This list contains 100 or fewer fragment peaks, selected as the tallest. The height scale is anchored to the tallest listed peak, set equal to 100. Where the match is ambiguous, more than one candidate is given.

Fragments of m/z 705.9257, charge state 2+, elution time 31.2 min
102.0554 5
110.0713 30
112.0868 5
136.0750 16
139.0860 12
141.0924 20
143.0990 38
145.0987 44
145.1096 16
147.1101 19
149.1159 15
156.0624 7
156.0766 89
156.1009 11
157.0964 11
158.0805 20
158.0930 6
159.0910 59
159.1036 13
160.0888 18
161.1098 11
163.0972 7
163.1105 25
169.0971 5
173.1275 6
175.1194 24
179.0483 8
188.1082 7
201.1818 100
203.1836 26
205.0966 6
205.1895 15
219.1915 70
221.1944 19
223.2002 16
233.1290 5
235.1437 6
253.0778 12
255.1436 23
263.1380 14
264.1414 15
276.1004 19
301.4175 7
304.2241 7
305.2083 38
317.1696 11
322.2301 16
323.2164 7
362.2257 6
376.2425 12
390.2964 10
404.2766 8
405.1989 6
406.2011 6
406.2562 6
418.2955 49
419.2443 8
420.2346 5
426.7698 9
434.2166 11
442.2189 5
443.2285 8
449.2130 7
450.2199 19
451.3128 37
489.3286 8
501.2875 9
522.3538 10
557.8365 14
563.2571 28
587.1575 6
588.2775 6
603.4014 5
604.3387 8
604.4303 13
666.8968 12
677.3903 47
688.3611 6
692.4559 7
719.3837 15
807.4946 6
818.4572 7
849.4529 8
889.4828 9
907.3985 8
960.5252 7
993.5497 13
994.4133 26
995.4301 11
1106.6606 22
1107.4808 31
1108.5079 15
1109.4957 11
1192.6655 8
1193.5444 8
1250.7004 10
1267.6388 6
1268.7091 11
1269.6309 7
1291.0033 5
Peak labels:
ion	m/z
b1	418.2955
cleaved tag	305.2083
y1	451.3128
b4	719.3837
y7	993.5497
a1	390.2964
y2	522.3538
b6	889.4828
b2	489.3286
y4	692.4559
b7	960.5252
b5	818.4572
y5	807.4946
Peptide call: (itraq8)-IADDVAAK(itraq8)
Reliability: very likely, 90%
Calculated monoisotopic mass: 1409.8340 Da
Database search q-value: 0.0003
Protein: Thioredoxin domain-containing protein (C7M84_014912, A0A423SS40)
Residues: 384-391
Organism: Penaeus vannamei
Order not shown by the fragments: none

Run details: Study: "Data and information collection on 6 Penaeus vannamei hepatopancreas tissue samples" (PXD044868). Sampled organism(s): Penaeus vannamei. Sample details: material: hepatopancreas; treatment: white spot syndrome virus infection; time: 12 h post infection. Digest: trypsin. These spectra were measured on Q Exactive HF.